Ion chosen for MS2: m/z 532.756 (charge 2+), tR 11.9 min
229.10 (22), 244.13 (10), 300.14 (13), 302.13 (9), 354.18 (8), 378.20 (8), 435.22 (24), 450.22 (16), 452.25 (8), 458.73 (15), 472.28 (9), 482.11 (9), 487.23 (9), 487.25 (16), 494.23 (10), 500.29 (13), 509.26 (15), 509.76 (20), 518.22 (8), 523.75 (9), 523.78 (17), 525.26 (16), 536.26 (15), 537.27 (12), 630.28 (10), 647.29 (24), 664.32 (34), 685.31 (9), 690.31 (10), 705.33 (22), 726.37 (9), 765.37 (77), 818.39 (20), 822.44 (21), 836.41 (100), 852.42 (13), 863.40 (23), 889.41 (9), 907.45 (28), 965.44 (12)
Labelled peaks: 378.20 y4 | 435.22 y5 | 536.26 y6 | 664.32 y7 | 765.37 y8 | 836.41 y9 | 907.45 y10 | 229.10 b2 | 300.14 b3 | 630.28 b6 | 647.29 y7-NH3 | 818.39 y9-H2O | 523.75 precursor-H2O^2+ | 244.13 int. AAT
Candidate: (+26.02)-MAATQTGSGSK, probability 0.85
Explained intensity: 54% | Bond coverage: 7 of 10 | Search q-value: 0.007 | Neutral mass: 1063.497 Da

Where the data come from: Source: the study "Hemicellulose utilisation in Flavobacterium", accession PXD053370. This one is from Flavobacterium sp. F52. Sample conditions: strain: DSM2064 (UW101); material: whole cells; medium: minimal A medium with xyloglucan. For digestion, trypsin was used. Note that the instrument was Orbitrap Fusion.